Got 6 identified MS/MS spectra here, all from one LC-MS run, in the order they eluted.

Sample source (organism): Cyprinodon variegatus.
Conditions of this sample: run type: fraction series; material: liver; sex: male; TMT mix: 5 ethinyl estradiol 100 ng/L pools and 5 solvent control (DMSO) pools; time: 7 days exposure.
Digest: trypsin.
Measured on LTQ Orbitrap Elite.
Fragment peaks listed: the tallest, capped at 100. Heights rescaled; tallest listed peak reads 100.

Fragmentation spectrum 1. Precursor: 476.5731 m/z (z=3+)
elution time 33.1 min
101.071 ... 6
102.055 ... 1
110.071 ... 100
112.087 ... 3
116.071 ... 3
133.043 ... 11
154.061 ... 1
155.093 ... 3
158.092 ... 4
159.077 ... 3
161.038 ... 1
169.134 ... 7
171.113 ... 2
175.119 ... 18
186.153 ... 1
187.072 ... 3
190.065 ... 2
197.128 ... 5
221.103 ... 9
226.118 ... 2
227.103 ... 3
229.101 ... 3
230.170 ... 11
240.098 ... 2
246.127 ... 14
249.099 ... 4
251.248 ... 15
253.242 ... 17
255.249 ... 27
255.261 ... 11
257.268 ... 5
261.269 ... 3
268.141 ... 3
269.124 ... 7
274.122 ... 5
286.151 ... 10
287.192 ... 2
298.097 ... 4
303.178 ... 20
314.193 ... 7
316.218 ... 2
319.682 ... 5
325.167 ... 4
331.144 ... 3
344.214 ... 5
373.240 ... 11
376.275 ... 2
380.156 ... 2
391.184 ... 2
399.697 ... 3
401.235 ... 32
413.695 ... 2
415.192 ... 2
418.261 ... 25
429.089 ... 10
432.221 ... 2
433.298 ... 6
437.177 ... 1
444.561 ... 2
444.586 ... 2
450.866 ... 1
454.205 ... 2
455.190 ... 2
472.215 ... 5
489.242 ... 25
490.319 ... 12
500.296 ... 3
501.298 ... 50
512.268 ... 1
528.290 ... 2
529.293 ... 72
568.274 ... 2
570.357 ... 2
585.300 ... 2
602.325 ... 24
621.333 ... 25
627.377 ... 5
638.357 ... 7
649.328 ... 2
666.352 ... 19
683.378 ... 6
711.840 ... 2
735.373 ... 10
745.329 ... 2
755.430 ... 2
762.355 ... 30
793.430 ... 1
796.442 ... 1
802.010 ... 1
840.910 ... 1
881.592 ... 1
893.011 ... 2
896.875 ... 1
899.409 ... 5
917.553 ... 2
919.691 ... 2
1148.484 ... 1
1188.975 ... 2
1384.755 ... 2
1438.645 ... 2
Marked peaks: 175.119 (y1 +R); 303.178 (y2 +Q); 432.221 (y3 +E); 489.242 (y4 +G); 602.325 (y5 +I); 762.355 (y6 +C(+57.02)); 899.409 (y7 +H); 287.192 (b1 +(+229.16)-G); 344.214 (b2 +G); 401.235 (b3 +G); 529.293 (b4 +Q); 666.352 (b5 +H); 413.695 (b6^2 +C(+57.02)); 158.092 (y1-NH3); 286.151 (y2-NH3); 415.192 (y3-NH3); 472.215 (y4-NH3); 585.300 (y5-NH3); 745.329 (y6-NH3); 512.268 (b4-NH3); 649.328 (b5-NH3); 325.167 (b5-NH3^2); 316.218 (a2); 373.240 (a3); 501.298 (a4); 638.357 (a5); 159.077 (GE-CO internal); 171.113 (IG internal); 187.072 (GE internal); 246.127 (C(+57.02)I-CO internal); 274.122 (C(+57.02)I internal); 298.097 (HC(+57.02) internal); 331.144 (C(+57.02)IG internal); 101.071 (immonium Q); 102.055 (immonium E); 110.071 (immonium H); 112.087 (immonium R-NH3); 133.043 (immonium C(cam)); 230.170 (tag ion)
Top hit: (+229.16)-GGGQHC(+57.02)IGEQR
Reliability: 99%
Chemical formula: C54[13C]4H95N20[15N]O19S
Species: Cyprinodon variegatus
Order not fixed by the main ion series: none

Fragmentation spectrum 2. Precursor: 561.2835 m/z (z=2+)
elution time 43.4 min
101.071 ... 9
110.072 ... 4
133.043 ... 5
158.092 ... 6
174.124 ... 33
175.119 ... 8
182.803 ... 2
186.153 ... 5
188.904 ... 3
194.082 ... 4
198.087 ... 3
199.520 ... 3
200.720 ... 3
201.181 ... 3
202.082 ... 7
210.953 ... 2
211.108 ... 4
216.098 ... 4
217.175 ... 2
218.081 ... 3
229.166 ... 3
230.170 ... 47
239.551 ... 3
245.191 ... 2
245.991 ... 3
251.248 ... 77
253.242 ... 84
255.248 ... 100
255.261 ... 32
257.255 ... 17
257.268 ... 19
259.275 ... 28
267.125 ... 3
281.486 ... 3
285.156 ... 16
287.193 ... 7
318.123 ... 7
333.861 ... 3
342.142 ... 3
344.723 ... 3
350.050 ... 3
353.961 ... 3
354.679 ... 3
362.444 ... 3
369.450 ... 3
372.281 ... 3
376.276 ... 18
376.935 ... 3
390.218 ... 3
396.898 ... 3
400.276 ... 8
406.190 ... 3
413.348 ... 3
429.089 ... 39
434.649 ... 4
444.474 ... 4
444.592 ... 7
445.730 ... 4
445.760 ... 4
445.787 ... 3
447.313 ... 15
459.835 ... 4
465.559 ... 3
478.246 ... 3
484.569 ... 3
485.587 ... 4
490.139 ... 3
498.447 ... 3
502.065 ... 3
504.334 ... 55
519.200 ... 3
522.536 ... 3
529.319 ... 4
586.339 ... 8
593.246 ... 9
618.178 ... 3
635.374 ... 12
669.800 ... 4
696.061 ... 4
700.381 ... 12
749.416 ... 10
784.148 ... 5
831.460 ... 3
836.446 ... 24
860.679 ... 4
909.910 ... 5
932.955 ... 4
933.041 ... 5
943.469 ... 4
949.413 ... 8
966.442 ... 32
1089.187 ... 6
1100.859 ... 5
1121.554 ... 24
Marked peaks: 175.119 (y1 +R); 593.246 (y5); 287.193 (b1 +(+229.16)-G); 400.276 (b2 +L); 529.319 (b3 +E); 586.339 (b4 +G); 700.381 (b5 +N); 158.092 (y1-NH3); 318.123 (y2-NH3); 519.200 (y4-NH3); 372.281 (a2); 1121.554 (precursor); 133.043 (immonium C(cam)); 230.170 (tag ion)
Top hit: (+229.16)-GLEGNSC(+57.02)R
Reliability: 90%
Chemical formula: C41[13C]4H77N14[15N]O16S
Species: Cyprinodon variegatus
Order not fixed by the main ion series: S6-C7

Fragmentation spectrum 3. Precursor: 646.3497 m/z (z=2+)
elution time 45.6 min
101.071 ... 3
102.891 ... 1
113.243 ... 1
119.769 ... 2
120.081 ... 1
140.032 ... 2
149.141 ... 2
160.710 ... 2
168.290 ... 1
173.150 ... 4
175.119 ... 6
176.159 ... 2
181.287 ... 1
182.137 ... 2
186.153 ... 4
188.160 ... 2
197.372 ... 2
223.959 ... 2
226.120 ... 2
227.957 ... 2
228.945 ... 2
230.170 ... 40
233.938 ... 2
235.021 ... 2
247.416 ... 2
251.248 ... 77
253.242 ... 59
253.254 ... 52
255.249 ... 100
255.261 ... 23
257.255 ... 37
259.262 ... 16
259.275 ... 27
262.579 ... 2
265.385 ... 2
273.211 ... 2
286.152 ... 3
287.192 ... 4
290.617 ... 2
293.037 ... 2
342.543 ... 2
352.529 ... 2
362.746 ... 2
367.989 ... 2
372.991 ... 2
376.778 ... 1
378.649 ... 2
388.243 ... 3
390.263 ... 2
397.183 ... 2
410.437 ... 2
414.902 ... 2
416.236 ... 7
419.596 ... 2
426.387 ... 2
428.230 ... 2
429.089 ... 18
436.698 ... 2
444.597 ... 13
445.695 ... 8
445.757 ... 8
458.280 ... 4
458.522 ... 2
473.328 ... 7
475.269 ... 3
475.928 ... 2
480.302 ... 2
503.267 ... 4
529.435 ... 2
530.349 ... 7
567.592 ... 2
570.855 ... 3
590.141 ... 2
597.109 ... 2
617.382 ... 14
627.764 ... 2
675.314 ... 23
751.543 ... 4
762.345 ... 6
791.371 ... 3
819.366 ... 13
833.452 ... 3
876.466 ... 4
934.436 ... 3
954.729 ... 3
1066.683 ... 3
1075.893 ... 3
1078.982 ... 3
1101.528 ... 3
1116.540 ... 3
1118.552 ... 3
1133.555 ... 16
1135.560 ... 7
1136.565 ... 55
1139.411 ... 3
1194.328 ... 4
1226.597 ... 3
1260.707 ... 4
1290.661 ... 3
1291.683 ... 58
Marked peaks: 473.328 (y2 +PK(+229.16)); 530.349 (y3 +G); 617.382 (y4 +S); 876.466 (y7 +SGD); 287.192 (b1 +(+229.16)-G); 416.236 (b2 +E); 503.267 (b3 +S); 675.314 (b5 +GD); 762.345 (b6 +S); 819.366 (b7 +G); 388.243 (a2); 475.269 (a3); 791.371 (a7); 1291.683 (precursor); 230.170 (tag ion)
Top hit: (+229.16)-GESGDSGPK(+229.16)
Reliability: 90%
Chemical formula: C48[13C]8H92N12[15N]2O20
Species: Cyprinodon variegatus
Order not fixed by the main ion series: G4-D5, P8-K9

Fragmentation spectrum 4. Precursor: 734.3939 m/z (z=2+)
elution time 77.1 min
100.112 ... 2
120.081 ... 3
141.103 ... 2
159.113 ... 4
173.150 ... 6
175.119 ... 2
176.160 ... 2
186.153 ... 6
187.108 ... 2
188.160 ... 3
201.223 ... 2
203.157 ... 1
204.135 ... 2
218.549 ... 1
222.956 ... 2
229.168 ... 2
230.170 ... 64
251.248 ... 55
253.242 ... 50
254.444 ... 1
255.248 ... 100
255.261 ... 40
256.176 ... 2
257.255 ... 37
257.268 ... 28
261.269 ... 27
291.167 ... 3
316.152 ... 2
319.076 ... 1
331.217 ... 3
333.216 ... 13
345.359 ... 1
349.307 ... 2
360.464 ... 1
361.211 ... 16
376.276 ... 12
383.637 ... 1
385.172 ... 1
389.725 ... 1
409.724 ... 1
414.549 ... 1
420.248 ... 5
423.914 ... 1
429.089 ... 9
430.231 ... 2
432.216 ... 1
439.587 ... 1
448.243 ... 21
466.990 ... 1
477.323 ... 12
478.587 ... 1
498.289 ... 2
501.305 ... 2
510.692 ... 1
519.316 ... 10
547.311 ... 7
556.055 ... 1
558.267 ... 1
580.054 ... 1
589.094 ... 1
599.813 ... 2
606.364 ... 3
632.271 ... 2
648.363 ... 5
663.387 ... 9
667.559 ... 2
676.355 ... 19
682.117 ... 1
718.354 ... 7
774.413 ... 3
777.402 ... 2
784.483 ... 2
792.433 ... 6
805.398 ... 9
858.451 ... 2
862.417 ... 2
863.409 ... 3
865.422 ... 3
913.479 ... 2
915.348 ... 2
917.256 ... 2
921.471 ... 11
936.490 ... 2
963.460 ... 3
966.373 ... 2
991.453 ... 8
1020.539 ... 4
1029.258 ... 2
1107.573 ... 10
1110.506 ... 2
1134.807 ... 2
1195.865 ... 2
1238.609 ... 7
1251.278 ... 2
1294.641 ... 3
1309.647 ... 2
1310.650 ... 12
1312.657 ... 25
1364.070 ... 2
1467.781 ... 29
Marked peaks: 376.276 (y1 +K(+229.16)); 477.323 (y2 +T); 606.364 (y3 +E); 663.387 (y4 +G); 792.433 (y5 +E); 921.471 (y6 +E); 1020.539 (y7 +V); 1107.573 (y8 +S); 361.211 (b1 +(+229.16)-M); 448.243 (b2 +S); 547.311 (b3 +V); 676.355 (b4 +E); 805.398 (b5 +E); 862.417 (b6 +G); 991.453 (b7 +E); 774.413 (y5-H2O); 430.231 (b2-H2O); 333.216 (a1); 420.248 (a2); 519.316 (a3); 777.402 (a5); 963.460 (a7); 1467.781 (precursor); 316.152 (SVE internal); 230.170 (tag ion)
Top hit: (+229.16)-MSVEEGETK(+229.16)
Reliability: 99%
Chemical formula: C56[13C]8H108N12[15N]2O22S
Species: Cyprinodon variegatus
Order not fixed by the main ion series: none

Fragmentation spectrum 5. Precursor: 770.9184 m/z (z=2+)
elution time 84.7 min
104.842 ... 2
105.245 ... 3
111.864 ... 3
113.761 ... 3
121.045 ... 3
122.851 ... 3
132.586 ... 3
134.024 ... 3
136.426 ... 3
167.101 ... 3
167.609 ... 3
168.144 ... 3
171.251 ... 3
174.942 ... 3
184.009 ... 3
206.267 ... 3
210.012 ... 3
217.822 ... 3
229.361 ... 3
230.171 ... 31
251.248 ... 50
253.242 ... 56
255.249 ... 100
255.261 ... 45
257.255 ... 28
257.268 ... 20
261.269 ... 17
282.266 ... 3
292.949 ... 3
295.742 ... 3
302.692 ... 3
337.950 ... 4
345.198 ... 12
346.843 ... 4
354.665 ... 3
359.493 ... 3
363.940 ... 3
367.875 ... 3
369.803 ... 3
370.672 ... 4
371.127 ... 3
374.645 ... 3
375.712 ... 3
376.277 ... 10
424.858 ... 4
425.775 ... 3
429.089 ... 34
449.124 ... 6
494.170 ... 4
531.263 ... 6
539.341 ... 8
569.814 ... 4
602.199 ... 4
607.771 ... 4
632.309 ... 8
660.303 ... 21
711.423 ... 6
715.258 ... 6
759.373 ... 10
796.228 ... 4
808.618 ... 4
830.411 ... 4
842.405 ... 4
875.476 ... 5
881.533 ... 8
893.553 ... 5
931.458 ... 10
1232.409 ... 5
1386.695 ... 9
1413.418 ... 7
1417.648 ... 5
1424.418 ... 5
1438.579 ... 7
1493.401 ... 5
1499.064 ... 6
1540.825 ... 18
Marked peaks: 376.277 (y1 +K(+229.16)); 539.341 (y2 +Y); 711.423 (y4 +TA); 881.533 (y6 +VA); 345.198 (b1 +(+229.16)-D); 531.263 (b3 +GE); 660.303 (b4 +E); 759.373 (b5 +V); 830.411 (b6 +A); 931.458 (b7 +T); 632.309 (a4); 1540.825 (precursor); 230.171 (tag ion)
Top hit: (+229.16)-DGEEVATAYK(+229.16)
Reliability: 90%
Chemical formula: C62[13C]8H111N13[15N]2O23
Species: Cyprinodon variegatus
Order not fixed by the main ion series: G2-E3

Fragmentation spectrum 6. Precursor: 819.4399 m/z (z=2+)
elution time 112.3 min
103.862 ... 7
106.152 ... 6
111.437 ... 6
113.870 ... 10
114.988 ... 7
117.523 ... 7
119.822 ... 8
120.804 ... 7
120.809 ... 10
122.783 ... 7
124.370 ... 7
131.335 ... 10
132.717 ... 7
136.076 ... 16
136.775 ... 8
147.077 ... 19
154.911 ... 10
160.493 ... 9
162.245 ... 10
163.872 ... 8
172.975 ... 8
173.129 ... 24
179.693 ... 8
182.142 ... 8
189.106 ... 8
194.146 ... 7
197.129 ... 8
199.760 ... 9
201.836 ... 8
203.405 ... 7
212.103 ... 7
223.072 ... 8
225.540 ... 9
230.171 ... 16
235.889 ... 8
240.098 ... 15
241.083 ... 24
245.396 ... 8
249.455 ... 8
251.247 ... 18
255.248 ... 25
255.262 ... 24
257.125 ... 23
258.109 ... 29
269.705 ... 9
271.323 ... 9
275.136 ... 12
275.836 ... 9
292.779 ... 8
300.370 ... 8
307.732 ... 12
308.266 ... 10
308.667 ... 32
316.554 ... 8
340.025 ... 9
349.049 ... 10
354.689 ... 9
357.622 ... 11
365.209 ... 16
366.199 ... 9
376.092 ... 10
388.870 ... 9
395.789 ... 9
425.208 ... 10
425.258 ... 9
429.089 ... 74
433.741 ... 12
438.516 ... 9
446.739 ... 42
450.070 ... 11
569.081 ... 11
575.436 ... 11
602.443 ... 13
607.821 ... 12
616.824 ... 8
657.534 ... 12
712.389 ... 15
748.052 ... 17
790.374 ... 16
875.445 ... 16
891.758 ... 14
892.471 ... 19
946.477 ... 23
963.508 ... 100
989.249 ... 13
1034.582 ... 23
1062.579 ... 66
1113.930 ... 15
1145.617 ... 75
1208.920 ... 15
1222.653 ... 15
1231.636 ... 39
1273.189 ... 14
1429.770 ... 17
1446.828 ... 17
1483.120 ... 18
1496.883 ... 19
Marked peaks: 147.077 (y1 +Q); 275.136 (y2 +Q); 892.471 (b5); 963.508 (b6 +A); 1062.579 (b7 +V); 257.125 (y2-H2O); 258.109 (y2-NH3); 712.389 (b4-NH3); 875.445 (b5-NH3); 946.477 (b6-NH3); 1145.617 (b8-H2O); 616.824 (b9-H2O^2); 1034.582 (a7); 136.076 (immonium Y); 230.171 (tag ion)
Top hit: (+229.16)-RDDLYAVTSLQQ
Reliability: 90%
Chemical formula: C68[13C]4H117N18[15N]O24
Order not fixed by the main ion series: R1-Y5, T8-L10